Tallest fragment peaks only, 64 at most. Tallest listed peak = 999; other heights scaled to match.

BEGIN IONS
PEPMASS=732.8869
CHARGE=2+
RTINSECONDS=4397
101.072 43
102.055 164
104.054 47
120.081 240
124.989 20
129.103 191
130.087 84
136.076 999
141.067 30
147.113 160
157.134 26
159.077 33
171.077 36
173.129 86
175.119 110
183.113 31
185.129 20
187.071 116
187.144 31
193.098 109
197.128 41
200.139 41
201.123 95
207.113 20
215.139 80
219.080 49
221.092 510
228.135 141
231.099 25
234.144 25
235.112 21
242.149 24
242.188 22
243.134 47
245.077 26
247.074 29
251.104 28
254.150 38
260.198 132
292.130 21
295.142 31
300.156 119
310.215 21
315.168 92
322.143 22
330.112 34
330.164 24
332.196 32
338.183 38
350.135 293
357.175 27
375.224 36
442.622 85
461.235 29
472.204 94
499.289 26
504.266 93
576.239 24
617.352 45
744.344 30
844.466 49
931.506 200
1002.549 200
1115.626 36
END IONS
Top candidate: YGELASINLEDLK (firm)
Modifications: none; Molecular formula: C65H105N15O23; Calculated mass: 1463.7508 Da; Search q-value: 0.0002; Source protein: Cysteine--tRNA ligase (cysS, A0AA87TGE6); Neutral mass: 1463.759 Da; Stretches of unproven order: Y1-G2, S6-N8
Peak annotations: 102.055: immonium E; 129.103: y1-H2O+; 130.087: y1-NH3+; 136.076: immonium Y; 141.067: AS-H2O internal; 147.113: y1+; 157.134: LA-CO internal; 159.077: AS internal; 173.129: SI-CO internal; 183.113: SI-H2O internal; 185.129: LA internal; 187.071: GE internal; 193.098: a2+; 200.139: IN-CO internal; 201.123: SI internal; 215.139: EL-CO internal; 221.092: b2+; 228.135: IN internal; 242.188: y2-H2O+; 243.134: EL internal; 245.077: ED internal; 260.198: y2+; 300.156: GEL internal; 315.168: SIN internal; 322.143: a3+; 350.135: b3+; 357.175: NLE internal; 375.224: y3+; 472.204: NLED internal; 504.266: y4+; 617.352: y5+; 931.506: y8+; 1002.549: y9+; 1115.626: y10+

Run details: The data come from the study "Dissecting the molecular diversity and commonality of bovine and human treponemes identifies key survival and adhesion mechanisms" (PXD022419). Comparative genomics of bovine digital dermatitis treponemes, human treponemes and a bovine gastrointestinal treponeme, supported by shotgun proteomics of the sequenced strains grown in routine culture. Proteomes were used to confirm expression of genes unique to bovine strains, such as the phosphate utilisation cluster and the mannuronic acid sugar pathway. Conditions of this sample: organism: Treponema sp. T19; material: cell pellet. Digested with trypsin. Acquisition instrument: Q Exactive.